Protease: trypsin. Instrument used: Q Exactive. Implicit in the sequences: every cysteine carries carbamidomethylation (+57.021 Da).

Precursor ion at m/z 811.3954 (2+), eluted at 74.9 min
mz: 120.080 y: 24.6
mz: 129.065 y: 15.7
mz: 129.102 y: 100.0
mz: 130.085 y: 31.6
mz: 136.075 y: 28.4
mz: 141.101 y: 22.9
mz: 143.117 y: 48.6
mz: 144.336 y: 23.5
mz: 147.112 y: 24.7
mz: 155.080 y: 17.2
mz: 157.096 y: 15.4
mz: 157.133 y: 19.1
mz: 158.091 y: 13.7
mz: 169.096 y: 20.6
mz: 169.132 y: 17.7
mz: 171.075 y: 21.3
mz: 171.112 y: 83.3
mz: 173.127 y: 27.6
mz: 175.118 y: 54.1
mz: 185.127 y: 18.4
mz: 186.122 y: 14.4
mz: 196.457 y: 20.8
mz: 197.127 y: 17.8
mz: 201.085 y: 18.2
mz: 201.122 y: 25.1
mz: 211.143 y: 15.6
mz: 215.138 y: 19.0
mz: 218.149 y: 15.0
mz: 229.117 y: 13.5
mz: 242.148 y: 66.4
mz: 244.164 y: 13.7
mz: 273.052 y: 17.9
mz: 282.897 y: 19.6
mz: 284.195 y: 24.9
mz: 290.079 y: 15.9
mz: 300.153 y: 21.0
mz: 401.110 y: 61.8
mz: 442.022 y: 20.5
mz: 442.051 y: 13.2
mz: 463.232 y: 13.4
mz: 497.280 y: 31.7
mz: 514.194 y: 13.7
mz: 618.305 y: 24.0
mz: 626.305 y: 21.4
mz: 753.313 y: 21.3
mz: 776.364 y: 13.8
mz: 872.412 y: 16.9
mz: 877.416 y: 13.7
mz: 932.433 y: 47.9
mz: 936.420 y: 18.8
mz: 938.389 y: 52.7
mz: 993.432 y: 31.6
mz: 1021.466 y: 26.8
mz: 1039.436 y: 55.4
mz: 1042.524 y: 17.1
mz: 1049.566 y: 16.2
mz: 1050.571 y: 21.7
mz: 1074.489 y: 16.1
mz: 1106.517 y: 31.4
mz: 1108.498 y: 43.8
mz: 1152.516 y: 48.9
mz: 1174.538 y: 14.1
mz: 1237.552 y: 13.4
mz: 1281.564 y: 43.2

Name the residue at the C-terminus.
R = arginine.

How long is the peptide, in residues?
Length: 15 residues.

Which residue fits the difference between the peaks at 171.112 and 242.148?
Spacing 71.036 -> alanine (A), residue mass 71.037.

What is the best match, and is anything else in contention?
GIAVELTGQGDQYDR, high, 99%

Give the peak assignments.
175.118 y1, 753.313 y6, 938.389 y8, 1039.436 y9, 1152.516 y10, 1281.564 y11, 171.112 b2, 242.148 b3, 158.091 y1-NH3, 143.117 a2, 284.195 internal IAV, 300.153 internal AVE, 136.075 imm(Y)

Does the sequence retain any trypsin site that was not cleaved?
It has none.

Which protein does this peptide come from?
Spastin (SPAST, A0A671U6J8), residues 163 to 177.